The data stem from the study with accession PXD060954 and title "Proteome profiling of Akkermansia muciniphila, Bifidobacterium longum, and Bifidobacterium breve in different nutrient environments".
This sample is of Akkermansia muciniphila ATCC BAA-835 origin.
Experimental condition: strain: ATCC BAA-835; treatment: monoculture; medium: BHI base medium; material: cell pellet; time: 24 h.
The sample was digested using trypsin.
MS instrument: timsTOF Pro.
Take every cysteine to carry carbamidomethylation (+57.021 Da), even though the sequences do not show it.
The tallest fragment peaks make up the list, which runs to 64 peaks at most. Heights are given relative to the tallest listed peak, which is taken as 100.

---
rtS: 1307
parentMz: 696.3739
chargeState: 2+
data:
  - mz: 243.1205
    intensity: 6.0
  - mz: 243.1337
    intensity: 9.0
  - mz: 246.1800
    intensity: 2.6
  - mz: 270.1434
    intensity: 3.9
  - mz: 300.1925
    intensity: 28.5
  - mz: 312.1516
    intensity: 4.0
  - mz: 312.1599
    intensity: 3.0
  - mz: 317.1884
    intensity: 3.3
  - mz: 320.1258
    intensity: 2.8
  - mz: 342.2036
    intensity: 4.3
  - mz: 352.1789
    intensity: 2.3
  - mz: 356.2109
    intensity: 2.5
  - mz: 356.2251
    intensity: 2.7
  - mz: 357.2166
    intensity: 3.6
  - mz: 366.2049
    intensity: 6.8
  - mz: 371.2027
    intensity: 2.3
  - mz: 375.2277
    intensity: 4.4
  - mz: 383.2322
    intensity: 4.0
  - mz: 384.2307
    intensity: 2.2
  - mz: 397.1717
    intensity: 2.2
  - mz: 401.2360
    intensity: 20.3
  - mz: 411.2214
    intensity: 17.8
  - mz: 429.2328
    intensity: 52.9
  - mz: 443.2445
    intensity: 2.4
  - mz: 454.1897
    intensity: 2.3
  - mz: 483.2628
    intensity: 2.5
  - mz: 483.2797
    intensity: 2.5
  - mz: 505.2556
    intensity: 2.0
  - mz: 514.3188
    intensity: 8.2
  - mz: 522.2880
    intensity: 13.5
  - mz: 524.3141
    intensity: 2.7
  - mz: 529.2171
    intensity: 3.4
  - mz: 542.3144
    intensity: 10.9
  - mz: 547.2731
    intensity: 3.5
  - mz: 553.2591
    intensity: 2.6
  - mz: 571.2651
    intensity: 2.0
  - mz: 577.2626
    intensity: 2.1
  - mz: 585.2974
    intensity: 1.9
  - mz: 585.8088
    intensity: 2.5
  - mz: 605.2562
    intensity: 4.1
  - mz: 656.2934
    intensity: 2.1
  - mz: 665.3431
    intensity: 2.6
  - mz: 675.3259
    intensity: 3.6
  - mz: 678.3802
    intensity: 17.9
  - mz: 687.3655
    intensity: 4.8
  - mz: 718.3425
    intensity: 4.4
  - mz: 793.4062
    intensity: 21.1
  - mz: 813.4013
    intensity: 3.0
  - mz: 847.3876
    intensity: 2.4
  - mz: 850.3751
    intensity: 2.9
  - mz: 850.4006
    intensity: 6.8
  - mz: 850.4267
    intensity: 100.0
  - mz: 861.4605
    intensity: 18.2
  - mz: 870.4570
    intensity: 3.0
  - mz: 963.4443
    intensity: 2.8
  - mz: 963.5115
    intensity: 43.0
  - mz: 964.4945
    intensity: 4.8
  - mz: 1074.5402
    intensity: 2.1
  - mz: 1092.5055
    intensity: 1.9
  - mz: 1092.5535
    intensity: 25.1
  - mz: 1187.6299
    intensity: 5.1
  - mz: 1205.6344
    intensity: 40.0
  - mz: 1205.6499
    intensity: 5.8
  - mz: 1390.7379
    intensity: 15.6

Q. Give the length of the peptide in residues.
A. It contains 13 residues.

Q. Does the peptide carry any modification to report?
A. The answer is no.

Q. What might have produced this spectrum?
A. SVLEIGDGVFEVK - 99%

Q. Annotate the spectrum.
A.
* 243.13 = internal LE
* 246.18 = y2
* 300.19 = b3
* 342.20 = internal VLE
* 401.24 = a4
* 411.22 = b4-18
* 429.23 = b4
* 514.32 = a5
* 522.29 = y4
* 542.31 = b5
* 678.38 = y6
* 687.37 = p-18^2
* 793.41 = y7
* 850.43 = y8
* 870.46 = b9
* 963.51 = y9
* 1074.54 = y10-18
* 1092.55 = y10
* 1187.63 = y11-18
* 1205.63 = y11

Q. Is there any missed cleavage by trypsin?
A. None.

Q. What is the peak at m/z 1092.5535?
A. Assignment for m/z 1092.5535: y10, i.e. the last 10 residues (EIGDGVFEVK), charge 1+.

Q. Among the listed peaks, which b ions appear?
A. b3, b4, b5 and b9.

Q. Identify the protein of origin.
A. Chaperone protein DnaK (dnaK, B2UKV6), residues 204 to 216.